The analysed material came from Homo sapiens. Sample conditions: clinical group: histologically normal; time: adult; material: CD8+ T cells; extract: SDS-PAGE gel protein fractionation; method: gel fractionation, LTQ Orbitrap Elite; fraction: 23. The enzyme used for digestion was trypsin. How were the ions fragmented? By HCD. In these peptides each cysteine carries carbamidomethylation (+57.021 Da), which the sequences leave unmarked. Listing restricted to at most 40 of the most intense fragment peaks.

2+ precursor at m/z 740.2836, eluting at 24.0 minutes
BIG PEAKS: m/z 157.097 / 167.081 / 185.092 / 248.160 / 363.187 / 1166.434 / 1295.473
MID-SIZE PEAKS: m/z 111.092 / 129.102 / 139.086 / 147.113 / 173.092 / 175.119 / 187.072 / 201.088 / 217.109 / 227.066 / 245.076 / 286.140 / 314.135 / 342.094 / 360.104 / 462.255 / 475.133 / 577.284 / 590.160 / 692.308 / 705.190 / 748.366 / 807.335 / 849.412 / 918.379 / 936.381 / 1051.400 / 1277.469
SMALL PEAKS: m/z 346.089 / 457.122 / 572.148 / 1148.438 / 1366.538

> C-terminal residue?
K = lysine.

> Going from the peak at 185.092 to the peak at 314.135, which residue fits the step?
The observed gap, 129.043, agrees with the residue mass of glutamate (E), 129.043.

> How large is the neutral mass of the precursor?
1478.553 Da, obtained as 2 × (m/z − 1.00728).

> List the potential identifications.
[Acetyl]-AAEDDEDDDVDTK [secure]

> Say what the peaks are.
147.11 (y1), 248.16 (y2), 363.19 (y3), 462.26 (y4), 577.28 (y5), 692.31 (y6), 807.34 (y7), 936.38 (y8), 1051.40 (y9), 1166.43 (y10), 1295.47 (y11), 185.09 (b2), 314.14 (b3), 129.10 (y1-18), 1277.47 (y11-18), 167.08 (b2-18), 157.10 (a2), 286.14 (a3), 173.09 (internal-AE-28), 201.09 (internal-AE), 227.07 (internal-ED-18), 245.08 (internal-ED), 342.09 (internal-EDD-18), 346.09 (internal-DDD), 360.10 (internal-EDD), 475.13 (internal-DDED)

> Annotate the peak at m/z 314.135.
Assignment for m/z 314.135: b3, i.e. the first 3 residues (AAE), charge 1+.

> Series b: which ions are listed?
b2 and b3.

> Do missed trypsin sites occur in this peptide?
Zero.